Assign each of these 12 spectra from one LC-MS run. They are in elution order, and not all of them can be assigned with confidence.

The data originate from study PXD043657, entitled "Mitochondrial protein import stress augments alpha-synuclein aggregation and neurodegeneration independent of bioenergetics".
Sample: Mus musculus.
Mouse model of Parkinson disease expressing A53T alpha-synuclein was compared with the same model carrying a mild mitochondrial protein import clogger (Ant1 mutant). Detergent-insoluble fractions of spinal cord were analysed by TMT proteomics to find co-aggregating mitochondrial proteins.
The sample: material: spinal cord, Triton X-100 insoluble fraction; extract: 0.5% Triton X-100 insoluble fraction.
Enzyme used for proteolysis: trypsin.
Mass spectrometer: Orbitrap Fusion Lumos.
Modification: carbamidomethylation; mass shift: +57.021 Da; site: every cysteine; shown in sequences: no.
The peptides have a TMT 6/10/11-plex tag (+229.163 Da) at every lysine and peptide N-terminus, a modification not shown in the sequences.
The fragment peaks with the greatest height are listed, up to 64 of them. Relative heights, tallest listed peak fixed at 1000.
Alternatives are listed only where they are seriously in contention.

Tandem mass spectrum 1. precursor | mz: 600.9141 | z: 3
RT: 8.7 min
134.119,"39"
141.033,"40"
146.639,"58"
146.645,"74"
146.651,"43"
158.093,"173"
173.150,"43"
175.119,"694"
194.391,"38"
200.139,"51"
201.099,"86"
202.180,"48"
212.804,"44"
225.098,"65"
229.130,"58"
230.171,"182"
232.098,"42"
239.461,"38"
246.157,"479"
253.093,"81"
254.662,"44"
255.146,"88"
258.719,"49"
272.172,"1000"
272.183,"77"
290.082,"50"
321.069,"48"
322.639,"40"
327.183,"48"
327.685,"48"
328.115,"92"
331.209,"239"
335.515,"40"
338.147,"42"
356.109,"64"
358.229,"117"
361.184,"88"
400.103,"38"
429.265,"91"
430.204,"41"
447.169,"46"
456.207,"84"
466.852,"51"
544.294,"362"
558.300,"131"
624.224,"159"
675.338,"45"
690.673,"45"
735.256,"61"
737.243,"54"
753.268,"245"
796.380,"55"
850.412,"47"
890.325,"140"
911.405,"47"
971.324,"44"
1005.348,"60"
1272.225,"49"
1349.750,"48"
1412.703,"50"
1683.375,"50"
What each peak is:
175.119 y1
624.224 y4
753.268 y5
890.325 y6
1005.348 y7
358.229 b1
429.265 b2
544.294 b3
796.380 b5
911.405 b6
456.207 b6(2+)
158.093 y1-NH3
447.169 y3-NH3
735.256 y5-H2O
230.171 cleaved tag
Putative peptide: QADHDDHECCER
Posterior probability: 99%
Alternatives: none close
PTMs: only the fixed ones; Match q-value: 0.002; Taxon: Mus musculus; Order taken from the database: H4-D5, C9-E11

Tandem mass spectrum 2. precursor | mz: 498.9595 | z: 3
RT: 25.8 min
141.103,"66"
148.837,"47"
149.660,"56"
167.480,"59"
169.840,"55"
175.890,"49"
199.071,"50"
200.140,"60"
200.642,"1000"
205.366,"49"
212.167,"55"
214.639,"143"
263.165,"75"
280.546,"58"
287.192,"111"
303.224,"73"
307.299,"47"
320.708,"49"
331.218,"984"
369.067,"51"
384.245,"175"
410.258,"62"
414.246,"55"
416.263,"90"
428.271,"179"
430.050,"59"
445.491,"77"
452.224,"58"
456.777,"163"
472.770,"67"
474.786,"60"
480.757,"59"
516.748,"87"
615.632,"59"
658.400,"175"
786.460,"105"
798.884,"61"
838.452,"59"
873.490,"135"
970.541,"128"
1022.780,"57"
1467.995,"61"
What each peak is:
786.460 y6
331.218 b1
428.271 b2
410.258 b2-H2O
303.224 a1
Putative peptide: TPSPPDRLLNR
Posterior probability: 90%
Alternatives: none close
PTMs: only the fixed ones; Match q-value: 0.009; Taxon: Mus musculus; Order taken from the database: S3-P5, D6-R11

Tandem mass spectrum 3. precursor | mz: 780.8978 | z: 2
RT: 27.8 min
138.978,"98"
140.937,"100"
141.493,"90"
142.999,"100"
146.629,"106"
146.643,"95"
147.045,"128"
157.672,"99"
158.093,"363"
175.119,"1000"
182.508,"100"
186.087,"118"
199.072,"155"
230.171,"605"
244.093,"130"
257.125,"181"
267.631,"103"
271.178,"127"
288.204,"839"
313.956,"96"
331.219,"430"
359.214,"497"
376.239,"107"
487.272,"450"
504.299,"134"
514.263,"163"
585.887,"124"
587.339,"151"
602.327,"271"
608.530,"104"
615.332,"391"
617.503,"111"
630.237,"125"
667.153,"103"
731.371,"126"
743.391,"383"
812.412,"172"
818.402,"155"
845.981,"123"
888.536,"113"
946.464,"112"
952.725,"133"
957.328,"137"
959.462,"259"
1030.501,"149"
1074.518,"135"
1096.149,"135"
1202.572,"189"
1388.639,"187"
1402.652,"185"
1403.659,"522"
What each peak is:
175.119 y1
288.204 y2
602.327 y5
731.371 y6
818.402 y7
946.464 y8
1074.518 y9
1202.572 y10
359.214 b1
487.272 b2
615.332 b3
743.391 b4
959.462 b6
1030.501 b7
158.093 y1-NH3
271.178 y2-NH3
514.263 y4-NH3
812.412 b5-H2O
331.219 a1
587.339 a3
186.087 internal AN
244.093 internal NE
257.125 internal QQ
230.171 cleaved tag
Putative peptide: EQQQSEANELR
Posterior probability: 99%
Alternatives: none close
PTMs: only the fixed ones; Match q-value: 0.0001; Taxon: Mus musculus; Order taken from the database: N8-E9

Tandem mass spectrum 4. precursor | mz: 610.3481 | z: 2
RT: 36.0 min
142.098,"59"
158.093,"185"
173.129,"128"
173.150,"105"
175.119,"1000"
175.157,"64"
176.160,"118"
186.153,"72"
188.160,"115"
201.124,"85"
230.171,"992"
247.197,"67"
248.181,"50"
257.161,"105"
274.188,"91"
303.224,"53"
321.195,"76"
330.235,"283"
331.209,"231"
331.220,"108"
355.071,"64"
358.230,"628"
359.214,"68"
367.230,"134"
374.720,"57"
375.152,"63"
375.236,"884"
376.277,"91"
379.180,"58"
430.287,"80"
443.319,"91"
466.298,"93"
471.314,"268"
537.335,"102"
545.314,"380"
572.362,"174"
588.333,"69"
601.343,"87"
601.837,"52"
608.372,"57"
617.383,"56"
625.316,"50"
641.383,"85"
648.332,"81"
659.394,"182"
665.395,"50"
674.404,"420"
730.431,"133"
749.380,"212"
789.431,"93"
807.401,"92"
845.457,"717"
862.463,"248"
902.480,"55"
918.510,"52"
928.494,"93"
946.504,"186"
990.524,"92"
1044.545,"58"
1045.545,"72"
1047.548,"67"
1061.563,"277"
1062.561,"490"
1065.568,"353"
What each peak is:
175.119 y1
274.188 y2
375.236 y3
648.332 y6
749.380 y7
862.463 y8
358.230 b1
471.314 b2
572.362 b3
659.394 b4
730.431 b5
845.457 b6
946.504 b7
158.093 y1-NH3
257.161 y2-NH3
641.383 b4-H2O
928.494 b7-H2O
330.235 a1
443.319 a2
918.510 a7
601.343 precursor-H2O(2+)
601.837 precursor-NH3(2+)
173.129 internal TV-CO
201.124 internal TV
375.152 internal TSAD
230.171 cleaved tag
Putative peptide: QITSADTVR
Posterior probability: 99%
Alternatives: none close
PTMs: only the fixed ones; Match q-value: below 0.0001; Taxon: Mus musculus; Order taken from the database: none
Probably co-isolated: TVDGPSGK (2+), giving y1 376.277, b2 430.287, b3 545.314, y4 617.383, y5 674.404, y6 789.431

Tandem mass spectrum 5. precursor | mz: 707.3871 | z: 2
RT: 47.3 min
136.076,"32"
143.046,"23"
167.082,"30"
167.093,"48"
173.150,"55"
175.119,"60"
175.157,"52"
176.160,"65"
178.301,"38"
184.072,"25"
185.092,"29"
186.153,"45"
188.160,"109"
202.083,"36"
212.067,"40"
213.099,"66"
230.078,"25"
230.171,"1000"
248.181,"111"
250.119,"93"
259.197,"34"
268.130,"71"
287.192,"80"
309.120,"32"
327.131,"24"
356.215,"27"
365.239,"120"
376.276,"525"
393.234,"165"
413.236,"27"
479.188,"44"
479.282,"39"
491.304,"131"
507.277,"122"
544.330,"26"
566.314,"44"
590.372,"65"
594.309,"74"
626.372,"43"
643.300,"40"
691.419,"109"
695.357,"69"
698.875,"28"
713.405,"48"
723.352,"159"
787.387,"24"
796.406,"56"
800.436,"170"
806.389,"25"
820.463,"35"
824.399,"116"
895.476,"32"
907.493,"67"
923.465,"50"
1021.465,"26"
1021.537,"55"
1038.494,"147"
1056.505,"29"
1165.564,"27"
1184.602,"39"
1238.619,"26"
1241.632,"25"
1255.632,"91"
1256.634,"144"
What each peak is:
376.276 y1
491.304 y2
590.372 y3
691.419 y4
820.463 y5
907.493 y6
1021.537 y7
393.234 b1
507.277 b2
594.309 b3
723.352 b4
824.399 b5
923.465 b6
1038.494 b7
806.389 b5-H2O
1021.465 b7-NH3
365.239 a1
479.282 a2
566.314 a3
695.357 a4
796.406 a5
895.476 a6
698.875 precursor-NH3(2+)
184.072 internal NS-H2O
202.083 internal NS
136.076 Imm-Y
230.171 cleaved tag
Putative peptide: YNSETVDK
Posterior probability: 99%
Alternatives: none close
PTMs: only the fixed ones; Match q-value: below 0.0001; Taxon: Mus musculus; Order taken from the database: none

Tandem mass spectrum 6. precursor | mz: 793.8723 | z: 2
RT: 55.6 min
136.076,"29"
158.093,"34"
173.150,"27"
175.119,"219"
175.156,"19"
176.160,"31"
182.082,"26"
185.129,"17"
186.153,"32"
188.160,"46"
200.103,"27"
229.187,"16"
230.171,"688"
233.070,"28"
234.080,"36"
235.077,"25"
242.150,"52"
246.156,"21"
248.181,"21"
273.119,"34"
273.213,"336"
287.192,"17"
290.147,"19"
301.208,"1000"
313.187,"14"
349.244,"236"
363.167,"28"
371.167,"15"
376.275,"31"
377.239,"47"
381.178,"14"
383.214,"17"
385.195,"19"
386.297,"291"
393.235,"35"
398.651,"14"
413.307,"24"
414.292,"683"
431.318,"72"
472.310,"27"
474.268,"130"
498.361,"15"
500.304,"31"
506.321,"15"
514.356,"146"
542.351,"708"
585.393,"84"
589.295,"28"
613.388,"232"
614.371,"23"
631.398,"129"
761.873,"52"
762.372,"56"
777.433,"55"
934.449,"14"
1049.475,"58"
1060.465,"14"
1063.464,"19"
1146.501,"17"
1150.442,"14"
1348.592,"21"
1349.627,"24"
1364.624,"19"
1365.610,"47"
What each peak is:
175.119 y1
290.147 y2
474.268 y4
589.295 y5
1063.464 y10
377.239 b1
158.093 y1-NH3
273.119 y2-NH3
1146.501 y11-CH4SO
934.449 b7-CH4SO
1049.475 b8-CH4SO
349.244 a1
761.873 precursor-CH4SO(2+)
230.171 cleaved tag
762.372 precursor-CH4SO(2+) iso1
Putative peptide: FM[Oxidation]GNSSEDALDR
Posterior probability: 90%
Alternatives: none close
PTMs: oxidation on M2; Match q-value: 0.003; Taxon: Mus musculus; Order taken from the database: G3-E7, A9-L10

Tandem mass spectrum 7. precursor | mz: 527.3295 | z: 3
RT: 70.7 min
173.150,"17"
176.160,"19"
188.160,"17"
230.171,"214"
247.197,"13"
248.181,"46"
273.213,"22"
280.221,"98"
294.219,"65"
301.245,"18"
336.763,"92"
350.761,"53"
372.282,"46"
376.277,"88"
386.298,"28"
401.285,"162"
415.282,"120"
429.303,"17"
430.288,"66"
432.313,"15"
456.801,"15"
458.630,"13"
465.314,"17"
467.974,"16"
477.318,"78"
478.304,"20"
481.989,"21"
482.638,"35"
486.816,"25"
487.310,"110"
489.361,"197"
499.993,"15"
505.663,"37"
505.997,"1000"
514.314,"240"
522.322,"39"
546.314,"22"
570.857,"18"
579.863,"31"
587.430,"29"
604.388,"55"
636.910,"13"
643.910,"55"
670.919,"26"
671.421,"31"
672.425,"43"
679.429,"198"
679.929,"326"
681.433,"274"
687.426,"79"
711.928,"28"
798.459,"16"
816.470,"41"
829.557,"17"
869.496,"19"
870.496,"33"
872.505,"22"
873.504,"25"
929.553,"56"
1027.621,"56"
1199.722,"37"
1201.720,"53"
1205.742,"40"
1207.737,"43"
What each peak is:
376.277 y1
489.361 y2
604.388 y3
587.430 b1
294.219 b1(2+)
350.761 b2(2+)
829.557 b3
415.282 b3(2+)
546.314 b5(2+)
687.426 y4-CH4SO
816.470 y5-CH4SO
929.553 y6-CH4SO
1027.621 b5-CH4SO
505.997 precursor-CH4SO(3+)
230.171 cleaved tag
Putative peptide: KLEM[Oxidation]DLK
Posterior probability: 90%
Alternatives: none close
PTMs: oxidation on M4; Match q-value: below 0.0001; Taxon: Mus musculus; Order taken from the database: none

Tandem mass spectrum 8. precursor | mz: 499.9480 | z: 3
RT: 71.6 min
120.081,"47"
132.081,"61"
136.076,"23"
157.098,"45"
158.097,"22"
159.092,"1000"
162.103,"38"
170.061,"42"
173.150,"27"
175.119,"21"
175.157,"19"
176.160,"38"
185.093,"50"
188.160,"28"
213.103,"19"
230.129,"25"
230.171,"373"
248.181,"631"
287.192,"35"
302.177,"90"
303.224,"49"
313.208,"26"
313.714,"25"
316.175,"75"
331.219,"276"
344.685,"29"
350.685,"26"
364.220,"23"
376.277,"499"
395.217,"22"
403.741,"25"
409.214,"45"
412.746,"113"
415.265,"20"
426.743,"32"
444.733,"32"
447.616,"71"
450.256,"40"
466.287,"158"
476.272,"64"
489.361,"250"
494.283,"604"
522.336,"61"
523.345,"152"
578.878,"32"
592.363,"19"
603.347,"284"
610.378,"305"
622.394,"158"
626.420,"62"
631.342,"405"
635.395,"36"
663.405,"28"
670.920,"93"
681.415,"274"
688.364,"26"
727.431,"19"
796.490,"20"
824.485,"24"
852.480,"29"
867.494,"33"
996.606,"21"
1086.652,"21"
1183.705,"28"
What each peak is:
376.277 y1
523.345 y2
610.378 y3
681.415 y4
867.494 y5
331.219 b1
494.283 b2
631.342 b3
316.175 b3(2+)
409.214 b4(2+)
444.733 b5(2+)
592.363 y3-H2O
663.405 y4-H2O
476.272 b2-H2O
303.224 a1
466.287 a2
603.347 a3
120.081 Imm-F
136.076 Imm-Y
159.092 Imm-W
230.171 cleaved tag
Putative peptide: TYHWASFK
Posterior probability: 99%
Alternatives: none close
PTMs: only the fixed ones; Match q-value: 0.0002; Order taken from the database: none

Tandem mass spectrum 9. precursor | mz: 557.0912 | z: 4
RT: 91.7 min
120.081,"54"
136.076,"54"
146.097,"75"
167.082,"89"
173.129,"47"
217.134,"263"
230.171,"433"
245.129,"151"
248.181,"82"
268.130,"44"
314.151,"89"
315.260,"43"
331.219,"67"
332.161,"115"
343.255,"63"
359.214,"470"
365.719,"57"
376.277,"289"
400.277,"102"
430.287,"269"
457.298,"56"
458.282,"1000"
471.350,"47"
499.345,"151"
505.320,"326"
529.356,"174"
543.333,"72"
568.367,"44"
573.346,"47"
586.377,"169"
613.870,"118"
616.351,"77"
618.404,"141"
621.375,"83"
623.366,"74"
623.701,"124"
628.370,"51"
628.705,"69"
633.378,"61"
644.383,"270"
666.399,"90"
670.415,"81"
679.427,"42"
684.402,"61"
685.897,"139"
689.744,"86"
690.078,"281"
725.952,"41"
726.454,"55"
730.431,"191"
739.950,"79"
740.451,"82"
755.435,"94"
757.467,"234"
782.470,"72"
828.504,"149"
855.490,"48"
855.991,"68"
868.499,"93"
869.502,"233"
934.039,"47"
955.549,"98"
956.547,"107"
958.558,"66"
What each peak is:
376.277 y1
505.320 y2
633.378 y3
730.431 y4
365.719 y4(2+)
621.375 y8(2+)
685.897 y9(2+)
628.370 y14(3+)
343.255 b1
400.277 b2
499.345 b3
586.377 b4
613.870 b9(2+)
670.415 b10(2+)
616.351 y3-NH3
869.502 y5-NH3
755.435 y10-NH3(2+)
855.490 y12-NH3(2+)
568.367 b4-H2O
739.950 b11-NH3(2+)
315.260 a1
471.350 a3
230.171 cleaved tag
628.705 y14(3+) iso1
740.451 b11-NH3(2+) iso1
855.991 y12-NH3(2+) iso1
Putative peptide: LGVSIREELLRPQEK
Posterior probability: 99%
Alternatives: none close
PTMs: only the fixed ones; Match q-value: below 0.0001; Order taken from the database: I5-R6, E8-L9

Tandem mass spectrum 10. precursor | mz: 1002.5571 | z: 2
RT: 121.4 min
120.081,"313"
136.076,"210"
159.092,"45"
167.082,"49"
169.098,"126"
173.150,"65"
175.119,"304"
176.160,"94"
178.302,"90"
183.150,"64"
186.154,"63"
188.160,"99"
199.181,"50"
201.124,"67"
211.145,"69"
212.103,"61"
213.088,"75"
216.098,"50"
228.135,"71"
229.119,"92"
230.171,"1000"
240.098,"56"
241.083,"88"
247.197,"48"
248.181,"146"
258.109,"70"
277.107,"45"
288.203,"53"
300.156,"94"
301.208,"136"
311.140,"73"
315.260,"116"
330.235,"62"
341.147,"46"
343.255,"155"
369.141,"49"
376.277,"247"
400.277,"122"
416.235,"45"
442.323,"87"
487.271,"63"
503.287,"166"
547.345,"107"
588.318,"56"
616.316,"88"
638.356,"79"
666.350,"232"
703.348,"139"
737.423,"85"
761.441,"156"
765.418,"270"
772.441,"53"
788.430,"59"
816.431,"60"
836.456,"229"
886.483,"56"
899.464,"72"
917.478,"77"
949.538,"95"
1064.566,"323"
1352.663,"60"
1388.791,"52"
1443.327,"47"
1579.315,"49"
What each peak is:
175.119 y1
288.203 y2
1388.791 y12
487.271 b2
616.316 b3
703.348 b4
816.431 b5
917.478 b6
899.464 b6-H2O
330.235 a1
588.318 a3
230.171 cleaved tag
Putative peptide: QEESITVQTMINILR
Posterior probability: 90%
Alternatives: none close
PTMs: only the fixed ones; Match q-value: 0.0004; Taxon: Mus musculus; Order taken from the database: Q1-E2, V7-I13
Probably co-isolated: LCYVALDFEQEMATAASSSSLEK (3+), giving y1 376.277, b2 503.287, b3 666.350, b4 765.418, b5 836.456, b6 949.538, b7 1064.566

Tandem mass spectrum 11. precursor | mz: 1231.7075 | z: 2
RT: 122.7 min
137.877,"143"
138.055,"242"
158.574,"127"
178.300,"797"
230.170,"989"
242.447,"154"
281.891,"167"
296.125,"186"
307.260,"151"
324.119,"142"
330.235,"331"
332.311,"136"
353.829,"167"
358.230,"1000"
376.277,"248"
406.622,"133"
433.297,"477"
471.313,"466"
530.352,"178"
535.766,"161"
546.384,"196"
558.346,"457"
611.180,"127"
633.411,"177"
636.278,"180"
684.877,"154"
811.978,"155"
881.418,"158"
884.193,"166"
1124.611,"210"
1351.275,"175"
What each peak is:
376.277 y1
433.297 y2
546.384 y3
633.411 y4
358.230 b1
471.313 b2
558.346 b3
1124.611 b9-H2O
330.235 a1
530.352 a3
230.170 cleaved tag
Putative peptide: QLSPESLGTLQFGELSLGK
Posterior probability: 90%
Alternatives: none close
PTMs: only the fixed ones; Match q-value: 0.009; Taxon: Mus musculus; Order taken from the database: P4-L15

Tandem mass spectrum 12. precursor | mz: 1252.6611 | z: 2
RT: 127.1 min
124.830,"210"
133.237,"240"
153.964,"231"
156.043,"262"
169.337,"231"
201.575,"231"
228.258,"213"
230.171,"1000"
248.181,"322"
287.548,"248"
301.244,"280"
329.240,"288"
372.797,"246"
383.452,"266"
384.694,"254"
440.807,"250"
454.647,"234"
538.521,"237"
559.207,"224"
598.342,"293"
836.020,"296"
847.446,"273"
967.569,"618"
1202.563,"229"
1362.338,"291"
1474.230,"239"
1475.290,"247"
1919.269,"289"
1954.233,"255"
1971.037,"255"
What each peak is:
967.569 y10
329.240 b1
598.342 b4
301.244 a1
230.171 cleaved tag
Putative peptide: VGPDSQFSDFLDGLGPAQLVGR
Posterior probability: 60%
Alternatives: none close